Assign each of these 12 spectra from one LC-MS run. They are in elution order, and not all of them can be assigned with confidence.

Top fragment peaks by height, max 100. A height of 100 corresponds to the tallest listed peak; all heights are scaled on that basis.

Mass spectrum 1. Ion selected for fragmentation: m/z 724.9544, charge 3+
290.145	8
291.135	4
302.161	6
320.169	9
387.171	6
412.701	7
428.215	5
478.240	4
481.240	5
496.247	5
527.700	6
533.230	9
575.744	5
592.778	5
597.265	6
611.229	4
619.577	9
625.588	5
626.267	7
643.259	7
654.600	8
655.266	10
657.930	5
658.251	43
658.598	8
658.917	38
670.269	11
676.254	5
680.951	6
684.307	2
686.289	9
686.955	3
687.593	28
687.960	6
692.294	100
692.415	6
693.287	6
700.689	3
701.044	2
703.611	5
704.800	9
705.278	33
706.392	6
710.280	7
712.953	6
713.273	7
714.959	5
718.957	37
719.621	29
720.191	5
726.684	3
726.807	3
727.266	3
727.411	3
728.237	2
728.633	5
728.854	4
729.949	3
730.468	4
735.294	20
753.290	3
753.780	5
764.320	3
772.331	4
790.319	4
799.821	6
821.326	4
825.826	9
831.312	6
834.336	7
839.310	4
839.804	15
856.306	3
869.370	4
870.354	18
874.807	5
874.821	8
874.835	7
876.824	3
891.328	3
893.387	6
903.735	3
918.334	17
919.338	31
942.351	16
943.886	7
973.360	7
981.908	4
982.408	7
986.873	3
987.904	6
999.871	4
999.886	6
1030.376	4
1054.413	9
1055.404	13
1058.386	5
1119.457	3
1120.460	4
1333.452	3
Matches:
1. ISHSAGDRQS[+79.9663]YGEGDQDDR | highly likely, 90%
2. ISHSAGDRQSY[+79.9663]GEGDQDDR | less likely, 10%
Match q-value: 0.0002
Protein: Actin-binding LIM protein 2 (ABLIM2, Q6H8Q1)
Organism: Homo sapiens
Precursor neutral mass: 2171.841 Da
Peak annotations (first sequence): 692.294 precursor-98^3 | 658.251 y17^3 | 718.957 precursor-18^3 | 705.278 y6 | 918.334 y16^2 | 942.351 b17^2 | 670.269 b12^2 | 533.230 y4 | 825.826 y15-98^2 | 320.169 b3-18 | 1054.413 y9 | 290.145 y2 | 834.336 y7 | 874.835 y15^2 | 412.701 b8^2 | 527.700 y9^2 | 893.387 b17-98^2 | 496.247 b5 | 592.778 b11-98^2 | 478.240 b5-18 | 869.370 y16-98^2 | 839.310 y14^2 | 1030.376 y18^2 | 790.319 y14-98^2 | 999.871 b18^2 | 891.328 y8 | 753.290 y12^2 | 986.873 y17^2 | 1119.457 b10

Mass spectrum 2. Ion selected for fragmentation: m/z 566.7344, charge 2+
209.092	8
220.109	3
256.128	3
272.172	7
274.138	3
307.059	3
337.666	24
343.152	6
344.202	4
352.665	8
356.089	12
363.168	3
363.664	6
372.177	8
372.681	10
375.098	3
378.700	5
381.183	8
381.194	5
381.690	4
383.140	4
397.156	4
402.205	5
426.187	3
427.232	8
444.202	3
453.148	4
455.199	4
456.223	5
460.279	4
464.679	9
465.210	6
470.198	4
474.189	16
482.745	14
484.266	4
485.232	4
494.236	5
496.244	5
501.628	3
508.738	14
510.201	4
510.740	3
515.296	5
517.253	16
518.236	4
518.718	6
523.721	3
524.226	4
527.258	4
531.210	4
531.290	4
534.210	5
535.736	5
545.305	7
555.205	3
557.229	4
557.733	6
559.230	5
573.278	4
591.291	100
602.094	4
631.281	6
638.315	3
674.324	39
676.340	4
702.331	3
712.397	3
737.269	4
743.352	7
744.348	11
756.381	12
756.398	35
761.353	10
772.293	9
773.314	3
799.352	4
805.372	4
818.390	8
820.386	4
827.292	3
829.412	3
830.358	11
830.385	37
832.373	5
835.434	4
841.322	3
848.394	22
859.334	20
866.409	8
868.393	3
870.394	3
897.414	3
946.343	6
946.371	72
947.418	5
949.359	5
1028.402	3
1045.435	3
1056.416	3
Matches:
1. SVSST[+79.9663]PTMSR | almost certain, 99%
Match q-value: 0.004
Protein: TATA element modulatory factor (TMF1, P82094)
Organism: Homo sapiens
Precursor neutral mass: 1131.454 Da
Peak annotations: 591.291 y5 | 946.371 y8 | 674.324 y6-98 | 337.666 y6-98^2 | 848.394 y8-98 | 859.334 y7 | 761.353 y7-98 | 464.679 y8-18^2 | 772.293 y6 | 381.183 y7-98^2 | 557.733 precursor-18^2 | 494.236 y4 | 573.278 y5-18 | 1028.402 y9-17 | 1045.435 y9 | 841.322 y7-18 | 256.128 b3-18 | 274.138 b3 | 444.202 b5-98

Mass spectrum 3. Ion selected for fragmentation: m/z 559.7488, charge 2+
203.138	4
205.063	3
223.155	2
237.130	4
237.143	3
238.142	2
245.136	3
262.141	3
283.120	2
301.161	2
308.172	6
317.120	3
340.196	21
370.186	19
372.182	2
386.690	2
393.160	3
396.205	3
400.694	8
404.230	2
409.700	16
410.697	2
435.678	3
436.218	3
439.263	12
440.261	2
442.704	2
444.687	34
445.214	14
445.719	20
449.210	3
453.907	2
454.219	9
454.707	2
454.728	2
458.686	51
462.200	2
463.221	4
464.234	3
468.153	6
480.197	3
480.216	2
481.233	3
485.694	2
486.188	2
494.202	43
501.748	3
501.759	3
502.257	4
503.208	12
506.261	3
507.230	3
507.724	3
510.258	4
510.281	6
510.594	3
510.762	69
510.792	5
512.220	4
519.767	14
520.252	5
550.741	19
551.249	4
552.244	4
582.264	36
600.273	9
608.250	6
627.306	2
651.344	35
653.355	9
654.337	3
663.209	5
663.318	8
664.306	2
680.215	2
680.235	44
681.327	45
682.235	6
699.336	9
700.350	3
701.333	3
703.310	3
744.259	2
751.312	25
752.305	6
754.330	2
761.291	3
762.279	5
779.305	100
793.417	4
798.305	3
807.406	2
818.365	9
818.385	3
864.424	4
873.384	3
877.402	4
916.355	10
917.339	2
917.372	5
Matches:
1. RGSS[+79.9663]PDVHAL | almost certain, 98%
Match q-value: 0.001
Protein: Caveolae-associated protein 1 (CAVIN1, Q6NZI2)
Organism: Homo sapiens
Precursor neutral mass: 1117.483 Da
Peak annotations: 779.305 b7 | 510.762 precursor-98^2 | 458.686 b8^2 | 681.327 b7-98 | 680.235 b6 | 494.202 b9^2 | 582.264 b6-98 | 651.344 y6 | 751.312 a7 | 340.196 y3 | 550.741 precursor-18^2 | 370.186 b4-98 | 409.700 b8-98^2 | 445.214 b9-98^2 | 439.263 y4 | 916.355 b8 | 308.172 int(VHA) | 468.153 b4 | 520.252 int(PDVHA) | 663.209 b6-17 | 762.279 b7-17 | 203.138 y2 | 864.424 y9-98 | 818.385 b8-98 | 761.291 b7-18 | 449.210 int(PDVH) | 485.694 b9-17^2 | 301.161 b3

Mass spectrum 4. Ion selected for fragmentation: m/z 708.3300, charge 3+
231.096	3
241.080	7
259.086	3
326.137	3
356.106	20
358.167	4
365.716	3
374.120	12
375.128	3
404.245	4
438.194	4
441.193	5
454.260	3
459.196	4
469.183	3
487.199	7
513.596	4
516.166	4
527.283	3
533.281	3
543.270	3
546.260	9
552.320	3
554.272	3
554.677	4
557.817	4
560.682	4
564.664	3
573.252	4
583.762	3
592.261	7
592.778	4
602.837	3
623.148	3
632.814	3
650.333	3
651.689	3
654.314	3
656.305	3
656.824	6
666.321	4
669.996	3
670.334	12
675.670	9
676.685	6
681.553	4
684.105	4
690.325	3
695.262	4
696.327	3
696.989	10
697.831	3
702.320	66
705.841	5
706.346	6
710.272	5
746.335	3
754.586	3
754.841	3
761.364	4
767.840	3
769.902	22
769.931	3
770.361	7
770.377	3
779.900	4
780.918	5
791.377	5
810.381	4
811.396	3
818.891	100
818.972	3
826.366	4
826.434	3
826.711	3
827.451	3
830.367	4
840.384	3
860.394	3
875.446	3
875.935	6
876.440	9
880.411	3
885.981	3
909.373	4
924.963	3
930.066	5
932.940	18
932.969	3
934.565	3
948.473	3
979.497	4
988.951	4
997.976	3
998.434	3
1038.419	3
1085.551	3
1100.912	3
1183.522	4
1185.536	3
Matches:
1. EEDLPEVKPKS[+79.9663]EEEGSLK | almost certain, 98%
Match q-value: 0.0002
Protein: Carbonic anhydrase 9 (CA9, Q16790)
Organism: Homo sapiens
Precursor neutral mass: 2121.968 Da
Peak annotations: 818.891 y14^2 | 702.320 precursor-18^3 | 769.902 y14-98^2 | 356.106 b3-18 | 932.940 y16^2 | 374.120 b3 | 675.670 precursor-98^3 | 592.261 y10^2 | 487.199 b4 | 241.080 b2-18 | 770.361 y13^2 | 706.346 y12^2 M+1 | 705.841 y12^2 | 791.377 y7 | 761.364 y13-18^2 | 1183.522 y10 | 404.245 y4 | 810.381 y14-17^2 | 988.951 b17^2 | 948.473 y17-98^2 | 469.183 b4-18 | 826.434 y15-98^2 | 543.270 y10-98^2 | 231.096 a2 | 1085.551 y10-98 | 454.260 int(PEVK) | 875.446 y15^2 | 811.396 b14-98^2 | 259.086 b2 | 583.762 y10-17^2 | 860.394 y8-98 | 656.305 y11^2 | 533.281 y5

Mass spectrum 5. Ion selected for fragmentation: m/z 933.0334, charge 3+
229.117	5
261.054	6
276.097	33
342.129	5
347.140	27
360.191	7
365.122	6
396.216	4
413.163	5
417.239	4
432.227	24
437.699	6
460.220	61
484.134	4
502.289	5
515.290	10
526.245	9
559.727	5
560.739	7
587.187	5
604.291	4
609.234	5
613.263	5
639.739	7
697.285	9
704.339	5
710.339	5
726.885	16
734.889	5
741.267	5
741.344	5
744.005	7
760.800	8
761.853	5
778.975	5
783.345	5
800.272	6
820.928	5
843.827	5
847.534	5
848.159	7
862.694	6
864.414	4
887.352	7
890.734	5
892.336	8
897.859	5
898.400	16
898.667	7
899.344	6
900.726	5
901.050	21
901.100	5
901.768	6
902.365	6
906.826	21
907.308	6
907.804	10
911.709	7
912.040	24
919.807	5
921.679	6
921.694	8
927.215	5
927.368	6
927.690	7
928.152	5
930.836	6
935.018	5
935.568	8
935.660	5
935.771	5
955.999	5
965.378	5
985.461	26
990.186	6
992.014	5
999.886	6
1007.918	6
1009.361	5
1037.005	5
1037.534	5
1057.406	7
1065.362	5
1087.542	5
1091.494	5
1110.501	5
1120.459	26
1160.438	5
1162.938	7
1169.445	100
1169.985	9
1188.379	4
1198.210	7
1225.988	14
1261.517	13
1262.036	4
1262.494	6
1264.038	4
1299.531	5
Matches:
1. M[+15.9949]QAIPEDAIPEES[+79.9663]GDEDEDDPDKR | more likely than not, 80%
Precursor neutral mass: 2796.078 Da
Peak annotations: 1169.445 y20^2 | 460.220 b4 | 276.097 b2 | 347.140 b3 | 1120.459 y20-98^2 | 985.461 b9 | 432.227 a4 | 906.826 y15^2 | 1225.988 y21^2 | 1261.517 y22^2 | 515.290 y4 | 911.709 precursor-64^3 | 437.699 y7^2 | 927.368 precursor-17^3 | 559.727 y9^2 | 1160.438 y20-18^2 | 342.129 int(PED) | 783.345 b7-18 | 413.163 int(PEDA)

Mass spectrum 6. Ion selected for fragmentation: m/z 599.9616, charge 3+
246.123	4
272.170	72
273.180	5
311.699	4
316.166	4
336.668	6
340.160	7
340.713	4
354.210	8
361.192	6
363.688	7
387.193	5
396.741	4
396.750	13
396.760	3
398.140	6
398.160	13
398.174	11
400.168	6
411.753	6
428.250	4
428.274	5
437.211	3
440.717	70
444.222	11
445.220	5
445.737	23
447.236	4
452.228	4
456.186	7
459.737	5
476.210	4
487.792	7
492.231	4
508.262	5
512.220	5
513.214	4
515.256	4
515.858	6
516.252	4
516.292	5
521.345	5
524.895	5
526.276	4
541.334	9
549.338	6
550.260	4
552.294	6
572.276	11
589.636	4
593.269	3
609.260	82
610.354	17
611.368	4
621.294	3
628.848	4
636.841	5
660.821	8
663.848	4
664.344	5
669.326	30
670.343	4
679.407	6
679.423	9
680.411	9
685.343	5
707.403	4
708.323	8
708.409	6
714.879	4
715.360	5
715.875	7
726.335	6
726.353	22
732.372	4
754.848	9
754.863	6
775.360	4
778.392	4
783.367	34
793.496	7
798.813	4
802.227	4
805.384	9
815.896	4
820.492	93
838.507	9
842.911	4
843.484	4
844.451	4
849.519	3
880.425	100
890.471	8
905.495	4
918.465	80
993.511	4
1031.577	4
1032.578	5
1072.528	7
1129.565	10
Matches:
1. LGEKLS[+79.9663]PLPGGPGAGDPR | almost certain, 99%
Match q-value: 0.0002
Protein: NGFI-A-binding protein 2 (NAB2, Q15742)
Organism: Homo sapiens
Precursor neutral mass: 1796.863 Da
Peak annotations: 880.425 y10 | 820.492 b8-98 | 918.465 b8 | 272.170 y2 | 440.717 y10^2 | 783.367 y9 | 669.326 y7 | 726.353 y8 | 610.354 b6-98 | 572.276 y6 | 444.222 y4 | 1129.565 b11 | 805.384 b7 | 541.334 b5 | 890.471 a8 | 354.210 b7-98^2 | 708.323 b6 | 487.792 b10-98^2 | 1072.528 b10 | 754.863 b16-18^2 | 459.737 b8^2 | 1032.578 b11-98 M+1 | 516.292 b11-98^2 | 387.193 y3 | 508.262 b9^2 | 636.841 y14-98^2 | 628.848 b14-98^2 | 993.511 y11 | 428.250 b4 | 1031.577 b11-98 | 707.403 b7-98 | 714.879 b16-98^2 | 842.911 y17^2 | 515.256 y5 | 437.211 int(PGGPGA)

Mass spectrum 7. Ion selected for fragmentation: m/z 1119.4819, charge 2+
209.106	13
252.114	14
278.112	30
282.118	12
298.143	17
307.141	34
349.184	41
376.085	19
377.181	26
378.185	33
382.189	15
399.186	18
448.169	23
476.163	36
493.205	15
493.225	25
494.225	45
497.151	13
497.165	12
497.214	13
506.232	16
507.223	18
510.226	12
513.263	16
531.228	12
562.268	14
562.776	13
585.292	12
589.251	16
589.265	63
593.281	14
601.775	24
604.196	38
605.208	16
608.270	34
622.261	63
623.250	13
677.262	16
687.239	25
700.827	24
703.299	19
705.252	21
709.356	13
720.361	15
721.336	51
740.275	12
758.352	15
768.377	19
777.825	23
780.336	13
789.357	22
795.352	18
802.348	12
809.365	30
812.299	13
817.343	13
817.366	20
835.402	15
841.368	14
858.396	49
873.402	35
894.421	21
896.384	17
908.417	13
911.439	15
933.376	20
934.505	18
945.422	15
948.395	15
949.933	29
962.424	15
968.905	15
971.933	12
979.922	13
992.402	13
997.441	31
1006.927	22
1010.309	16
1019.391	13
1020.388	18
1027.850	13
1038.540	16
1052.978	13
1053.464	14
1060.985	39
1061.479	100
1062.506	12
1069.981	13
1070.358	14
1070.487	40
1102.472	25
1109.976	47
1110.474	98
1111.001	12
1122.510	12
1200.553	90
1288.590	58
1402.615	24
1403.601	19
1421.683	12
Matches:
1. QPS[+79.9663]VETLDSPTGSHVEWC[+57.0215]K with an M+1 precursor | highly likely, 95%
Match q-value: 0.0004
Protein: Phosphatidylinositol-3-phosphate phosphatase MTMR1 (MTMR1, Q13613)
Organism: Homo sapiens
Precursor neutral mass: 2236.949 Da (M+1 peak)
Peak annotations: 1110.474 precursor-17^2 | 1200.553 y10 | 622.261 y4 | 721.336 y5 | 858.396 y6 | 1109.976 precursor-18^2 | 604.196 b5-17 | 476.163 int(EWC[+57.0215]) | 873.402 y15^2 | 307.141 y2 | 493.225 y3 | 1402.615 y12 | 705.252 b6-17 | 933.376 b8-17 | 1020.388 b9-17 | 945.422 y7 | 758.352 y13^2 | 841.368 y6-17 | 817.343 b7-18 | 497.165 int(S[+79.9663]VET)

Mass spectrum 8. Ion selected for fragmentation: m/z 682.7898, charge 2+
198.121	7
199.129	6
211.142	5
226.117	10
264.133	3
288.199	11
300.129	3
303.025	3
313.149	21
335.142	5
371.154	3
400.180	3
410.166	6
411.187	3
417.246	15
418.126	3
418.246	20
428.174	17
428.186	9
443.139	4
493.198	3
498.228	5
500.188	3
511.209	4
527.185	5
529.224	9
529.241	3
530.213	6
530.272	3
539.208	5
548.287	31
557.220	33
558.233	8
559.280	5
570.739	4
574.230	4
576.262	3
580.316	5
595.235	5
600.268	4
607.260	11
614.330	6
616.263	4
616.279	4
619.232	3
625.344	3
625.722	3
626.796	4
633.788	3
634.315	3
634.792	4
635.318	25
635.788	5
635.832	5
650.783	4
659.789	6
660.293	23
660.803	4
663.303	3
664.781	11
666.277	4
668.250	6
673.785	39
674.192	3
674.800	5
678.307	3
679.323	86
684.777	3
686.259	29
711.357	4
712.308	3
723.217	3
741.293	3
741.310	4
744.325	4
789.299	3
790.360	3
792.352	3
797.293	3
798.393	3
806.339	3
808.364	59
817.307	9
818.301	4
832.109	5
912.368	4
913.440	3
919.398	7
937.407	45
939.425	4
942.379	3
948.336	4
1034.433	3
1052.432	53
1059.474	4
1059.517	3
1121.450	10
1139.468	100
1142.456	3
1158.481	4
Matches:
1. GS[-18.0106]VSDEEMMELR | highly likely, 85%
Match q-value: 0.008
Protein: Plastin-2 (LCP1, P13796)
Organism: Homo sapiens
Precursor neutral mass: 1363.565 Da
Peak annotations: 1139.468 y9 | 679.323 y5 | 808.364 y6 | 1052.432 y8 | 937.407 y7 | 673.785 precursor-18^2 | 557.220 b6 | 548.287 y4 | 686.259 b7 | 313.149 b4 | 428.174 b5 | 417.246 y3 | 288.199 y2 | 226.117 b3 | 1121.450 y9-18 | 817.307 b8 | 529.224 a6 | 198.121 a3 | 919.398 y7-18 | 410.166 b5-18 | 668.250 b7-18 | 539.208 b6-18 | 948.336 b9 | 530.272 y4-18 | 371.154 int(S[-18.0106]VSD) | 400.180 a5 | 790.360 y6-18 | 789.299 a8 | 1034.433 y8-18

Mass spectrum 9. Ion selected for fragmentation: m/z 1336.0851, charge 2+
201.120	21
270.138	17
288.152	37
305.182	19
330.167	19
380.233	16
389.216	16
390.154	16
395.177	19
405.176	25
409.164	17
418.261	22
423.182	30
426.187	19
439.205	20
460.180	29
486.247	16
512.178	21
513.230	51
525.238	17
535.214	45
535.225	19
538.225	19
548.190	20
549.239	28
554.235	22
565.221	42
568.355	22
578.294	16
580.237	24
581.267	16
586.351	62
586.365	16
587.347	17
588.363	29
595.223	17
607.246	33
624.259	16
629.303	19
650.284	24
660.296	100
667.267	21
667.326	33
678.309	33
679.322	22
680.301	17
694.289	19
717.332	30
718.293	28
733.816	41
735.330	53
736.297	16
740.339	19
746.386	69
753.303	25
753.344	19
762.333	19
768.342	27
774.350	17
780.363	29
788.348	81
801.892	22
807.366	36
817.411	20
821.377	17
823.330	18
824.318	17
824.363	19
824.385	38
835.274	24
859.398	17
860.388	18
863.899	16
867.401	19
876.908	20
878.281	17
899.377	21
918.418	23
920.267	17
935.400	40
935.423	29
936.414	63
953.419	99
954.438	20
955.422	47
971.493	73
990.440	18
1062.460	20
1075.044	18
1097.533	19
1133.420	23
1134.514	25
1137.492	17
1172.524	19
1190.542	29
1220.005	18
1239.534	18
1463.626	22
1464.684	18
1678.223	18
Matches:
1. SISSSSFGAEPSAPGGGGS[+79.9663]PGAC[+57.0215]PALGTK | almost certain, 98%
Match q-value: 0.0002
Protein: Reticulon-3 (RTN3, O95197)
Organism: Homo sapiens
Precursor neutral mass: 2670.156 Da
Peak annotations: 953.419 b10 | 971.493 y10 | 746.386 y7 | 586.351 y6 | 735.330 b8-18 | 935.400 b10-18 | 824.385 b9 | 288.152 b3 | 678.309 b7-18 | 1190.542 b13-18 | 549.239 b6 | 405.176 int(FGAE) | 1463.626 y16 | 568.355 y6-18 | 418.261 y4 | 554.235 int(PGAC[+57.0215]PA) | 201.120 b2 | 817.411 y8 | 305.182 y3 | 1097.533 y12-98 | 753.344 b8 | 270.138 b3-18 | 1137.492 b12

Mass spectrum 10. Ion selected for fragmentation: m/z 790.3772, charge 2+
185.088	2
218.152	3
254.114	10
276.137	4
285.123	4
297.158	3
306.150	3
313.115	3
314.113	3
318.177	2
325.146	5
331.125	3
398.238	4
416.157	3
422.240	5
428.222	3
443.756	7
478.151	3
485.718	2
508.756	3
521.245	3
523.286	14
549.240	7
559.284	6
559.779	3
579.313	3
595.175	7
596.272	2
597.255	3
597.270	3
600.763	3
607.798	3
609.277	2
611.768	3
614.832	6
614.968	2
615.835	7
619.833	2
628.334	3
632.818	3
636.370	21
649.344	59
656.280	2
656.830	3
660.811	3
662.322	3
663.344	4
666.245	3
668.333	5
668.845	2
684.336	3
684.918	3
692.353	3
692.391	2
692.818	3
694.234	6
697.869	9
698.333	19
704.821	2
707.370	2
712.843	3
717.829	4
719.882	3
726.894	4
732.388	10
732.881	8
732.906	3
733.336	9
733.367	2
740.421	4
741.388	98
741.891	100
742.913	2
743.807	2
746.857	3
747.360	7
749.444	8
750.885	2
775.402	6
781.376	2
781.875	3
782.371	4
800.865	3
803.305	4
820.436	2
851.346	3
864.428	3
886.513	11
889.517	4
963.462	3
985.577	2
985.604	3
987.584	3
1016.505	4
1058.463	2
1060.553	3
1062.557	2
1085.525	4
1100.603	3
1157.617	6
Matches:
1. SPS[+79.9663]AGDVHILTGFAK | almost certain, 99%
Protein: Phosphatidylinositide phosphatase SAC2 (INPP5F, Q9Y2H2)
Organism: Homo sapiens
Precursor neutral mass: 1578.740 Da
Peak annotations: 741.891 precursor-98^2 M+1 | 741.388 precursor-98^2 | 649.344 y13-98^2 | 636.370 y6 | 698.333 y13^2 | 523.286 y5 | 886.513 y8 | 254.114 b3-98 | 697.869 y14-98^2 | 733.336 b8-98 | 749.444 y7 | 595.175 b6 | 443.756 y8^2 | 614.832 y12^2 | 694.234 b7 | 1157.617 y11 | 559.284 b12-98^2 | 325.146 b4-98 | 668.333 b14-98^2 | 422.240 y4 | 782.371 precursor-17^2 M+1 | 666.245 a7 | 579.313 y11^2 | 746.857 y14^2 | 1060.553 b11-98 | 1100.603 y10 | 781.875 precursor-17^2 | 632.818 b13-98^2 | 416.157 b8^2 | 218.152 y2 | 185.088 b2 | 781.376 precursor-18^2 | 596.272 b7-98 | 985.577 y9

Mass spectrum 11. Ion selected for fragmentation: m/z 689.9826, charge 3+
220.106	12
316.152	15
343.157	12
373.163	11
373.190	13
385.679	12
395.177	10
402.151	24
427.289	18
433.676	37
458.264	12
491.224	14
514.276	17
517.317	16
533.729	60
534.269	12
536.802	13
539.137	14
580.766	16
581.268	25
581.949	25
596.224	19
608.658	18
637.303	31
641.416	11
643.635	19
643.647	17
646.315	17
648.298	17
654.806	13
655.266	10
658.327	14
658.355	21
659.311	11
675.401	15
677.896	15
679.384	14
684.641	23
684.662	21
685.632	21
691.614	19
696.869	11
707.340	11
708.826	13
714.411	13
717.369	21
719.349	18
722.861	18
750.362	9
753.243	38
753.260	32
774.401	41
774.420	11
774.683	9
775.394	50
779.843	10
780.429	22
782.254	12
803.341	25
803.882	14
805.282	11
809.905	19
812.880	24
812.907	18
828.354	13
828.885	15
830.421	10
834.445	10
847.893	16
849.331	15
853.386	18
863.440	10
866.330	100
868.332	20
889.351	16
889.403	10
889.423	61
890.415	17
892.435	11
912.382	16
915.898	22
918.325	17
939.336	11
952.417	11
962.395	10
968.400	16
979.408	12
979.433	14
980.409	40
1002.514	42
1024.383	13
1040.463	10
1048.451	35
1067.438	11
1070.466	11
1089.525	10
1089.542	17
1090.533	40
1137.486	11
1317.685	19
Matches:
1. KNS[+79.9663]DNNLLSLDGLDNEVK | more likely than not, 70%
Precursor neutral mass: 2066.926 Da
Peak annotations: 866.330 b7 | 889.423 y8 | 533.729 b9^2 | 1002.514 y9 | 774.401 y7 | 433.676 b7^2 | 1048.451 b9-18 | 753.260 b6 | 581.268 b10-18^2 | 658.355 y12^2 | 717.369 y6 | 427.289 int(LLSL) | 1089.542 y10 | 316.152 int(SLD) | 979.433 b8 | 952.417 b17-18^2 | 962.395 b8-17

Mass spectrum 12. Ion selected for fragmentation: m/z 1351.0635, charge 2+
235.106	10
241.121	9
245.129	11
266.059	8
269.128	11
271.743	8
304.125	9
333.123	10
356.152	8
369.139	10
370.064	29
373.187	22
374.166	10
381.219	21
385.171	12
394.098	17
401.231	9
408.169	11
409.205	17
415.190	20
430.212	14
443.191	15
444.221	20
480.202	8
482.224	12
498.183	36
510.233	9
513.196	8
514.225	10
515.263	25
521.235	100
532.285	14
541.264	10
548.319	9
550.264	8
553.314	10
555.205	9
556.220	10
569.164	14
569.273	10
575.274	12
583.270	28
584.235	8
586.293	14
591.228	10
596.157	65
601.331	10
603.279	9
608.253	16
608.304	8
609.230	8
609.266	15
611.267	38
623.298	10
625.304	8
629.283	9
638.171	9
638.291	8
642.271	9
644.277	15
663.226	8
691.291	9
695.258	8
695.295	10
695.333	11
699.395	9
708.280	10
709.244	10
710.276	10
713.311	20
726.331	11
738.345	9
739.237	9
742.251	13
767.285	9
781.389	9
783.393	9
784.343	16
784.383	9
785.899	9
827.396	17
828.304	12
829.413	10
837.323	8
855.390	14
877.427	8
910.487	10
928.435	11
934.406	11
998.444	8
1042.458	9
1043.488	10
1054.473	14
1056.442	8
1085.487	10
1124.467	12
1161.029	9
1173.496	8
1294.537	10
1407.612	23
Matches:
1. SDS[+79.9663]PEIPFQAAAGPSDGLDASSPGNSF | about even, 50%
2. S[+79.9663]DSPEIPFQAAAGPSDGLDASSPGNSF | about even, 40%
Protein: TP53-binding protein 1 (TP53BP1, Q12888)
Organism: Homo sapiens
Precursor neutral mass: 2700.112 Da
Peak annotations (first sequence): 521.235 y5 | 596.157 b5 | 611.267 b6-98 | 498.183 b5-98 | 370.064 b3 | 515.263 int(PFQAA) | 1407.612 y15 | 373.187 int(PFQ) | 444.221 int(PFQA) | 394.098 int(S[+79.9663]PE) | 855.390 b8-98 | 235.106 y2-18 | 709.244 b6 | 1294.537 b12 | 369.139 b4-98 | 695.295 y7

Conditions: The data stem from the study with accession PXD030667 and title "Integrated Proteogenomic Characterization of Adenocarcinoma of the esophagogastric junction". The sample material stems from Homo sapiens. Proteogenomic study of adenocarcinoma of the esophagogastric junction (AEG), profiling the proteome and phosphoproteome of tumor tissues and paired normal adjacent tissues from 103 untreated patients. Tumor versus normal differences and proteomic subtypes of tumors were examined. Digestion enzyme: trypsin. The measurements were made on autoflex.